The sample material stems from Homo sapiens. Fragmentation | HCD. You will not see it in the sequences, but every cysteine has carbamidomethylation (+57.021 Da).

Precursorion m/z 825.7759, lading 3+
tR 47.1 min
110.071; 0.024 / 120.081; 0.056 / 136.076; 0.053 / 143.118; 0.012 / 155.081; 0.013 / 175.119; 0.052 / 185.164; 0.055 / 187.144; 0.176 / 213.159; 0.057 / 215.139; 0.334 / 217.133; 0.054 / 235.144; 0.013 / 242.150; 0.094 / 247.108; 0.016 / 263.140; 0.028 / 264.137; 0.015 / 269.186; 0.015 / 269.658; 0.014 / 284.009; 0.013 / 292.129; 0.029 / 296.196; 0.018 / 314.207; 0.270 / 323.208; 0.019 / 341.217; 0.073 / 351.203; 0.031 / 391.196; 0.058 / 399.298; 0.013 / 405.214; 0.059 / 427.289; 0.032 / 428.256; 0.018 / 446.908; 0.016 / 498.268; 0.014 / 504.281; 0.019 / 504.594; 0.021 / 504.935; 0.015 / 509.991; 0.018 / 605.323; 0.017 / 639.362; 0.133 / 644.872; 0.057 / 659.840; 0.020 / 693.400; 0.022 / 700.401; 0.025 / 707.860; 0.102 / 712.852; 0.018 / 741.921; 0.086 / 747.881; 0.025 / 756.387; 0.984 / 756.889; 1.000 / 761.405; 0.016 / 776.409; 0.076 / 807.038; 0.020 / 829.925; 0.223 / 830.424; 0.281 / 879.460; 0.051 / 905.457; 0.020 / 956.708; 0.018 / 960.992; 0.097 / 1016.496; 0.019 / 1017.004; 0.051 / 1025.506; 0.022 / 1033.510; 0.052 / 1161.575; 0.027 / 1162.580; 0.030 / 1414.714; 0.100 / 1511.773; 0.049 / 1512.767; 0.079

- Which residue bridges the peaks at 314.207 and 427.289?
  The gap amounts to 113.082; the matching residue is leucine or isoleucine (L/I) at residue mass 113.084.

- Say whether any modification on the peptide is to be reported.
  Negative.

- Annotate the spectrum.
  175.119,y1 +R
428.256,y4 +PGV
639.362,y6 +PN
776.409,y7 +H
905.457,y8 +E
1033.510,y10 +GA
1161.575,y11 +Q
1414.714,y14 +PGV
707.860,y14(2+)
1511.773,y15 +P
756.387,y15(2+)
829.925,y16(2+) +F
879.460,y17(2+) +V
960.992,y18(2+) +Y
215.139,b2 +TI
314.207,b3 +V
427.289,b4 +I
263.140,y5-NH3(2+)
1016.496,y10-NH3
747.881,y15-NH3(2+)
296.196,b3-H2O
700.401,b6-H2O
187.144,a2
399.298,a4
155.081,internal PG
185.164,internal IV-CO
213.159,internal IV
242.150,internal IQ
292.129,internal QY
341.217,internal VIQ
351.203,internal PPGV
391.196,internal QYV
405.214,internal IQY
504.281,internal VIQY
110.071,H immonium
120.081,F immonium
136.076,Y immonium
756.889,y15(2+) iso1
830.424,y16(2+) iso1
1162.580,y11 iso1
1512.767,y15 iso1

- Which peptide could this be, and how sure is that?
  * TIVIQYVFPPGVQGAEHPNPGVR	almost certain

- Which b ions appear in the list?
  b2, b3 and b4.